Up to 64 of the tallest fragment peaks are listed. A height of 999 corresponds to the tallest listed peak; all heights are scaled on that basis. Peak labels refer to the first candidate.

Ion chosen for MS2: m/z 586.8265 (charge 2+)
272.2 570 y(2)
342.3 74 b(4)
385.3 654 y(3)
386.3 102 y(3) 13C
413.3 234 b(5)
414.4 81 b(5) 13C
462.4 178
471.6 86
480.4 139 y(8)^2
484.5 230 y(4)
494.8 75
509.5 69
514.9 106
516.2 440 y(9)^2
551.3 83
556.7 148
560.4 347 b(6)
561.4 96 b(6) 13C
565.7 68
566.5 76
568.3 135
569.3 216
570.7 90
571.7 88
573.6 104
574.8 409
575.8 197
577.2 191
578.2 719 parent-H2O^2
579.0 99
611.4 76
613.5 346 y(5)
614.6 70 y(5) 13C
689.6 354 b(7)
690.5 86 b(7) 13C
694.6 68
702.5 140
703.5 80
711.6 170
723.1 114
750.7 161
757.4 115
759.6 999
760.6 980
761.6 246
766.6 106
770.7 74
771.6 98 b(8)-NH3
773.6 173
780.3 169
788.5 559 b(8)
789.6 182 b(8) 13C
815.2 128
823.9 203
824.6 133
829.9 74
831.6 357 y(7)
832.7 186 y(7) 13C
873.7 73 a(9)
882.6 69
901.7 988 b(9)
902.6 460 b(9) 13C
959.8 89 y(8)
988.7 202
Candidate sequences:
1) AAAQAFEVIPR [99%]
Formula: C53H85N15O15; Calculated monoisotopic mass: 1171.6350 Da; Intensity explained: 52%; Backbone bonds with an ion: 8 of 10; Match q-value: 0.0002; Neutral mass: 1171.638 Da

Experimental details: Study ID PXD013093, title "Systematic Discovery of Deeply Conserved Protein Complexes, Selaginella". The sample was obtained from Selaginella moellendorffii. Sample conditions: run type: fraction series; material: green tissue; extract: native protein extract, size exclusion chromatography; fraction: SEC fraction 04. Protease: trypsin. MS used: Orbitrap Fusion Lumos. Low-resolution MS/MS; allow 0.5 m/z on fragment masses.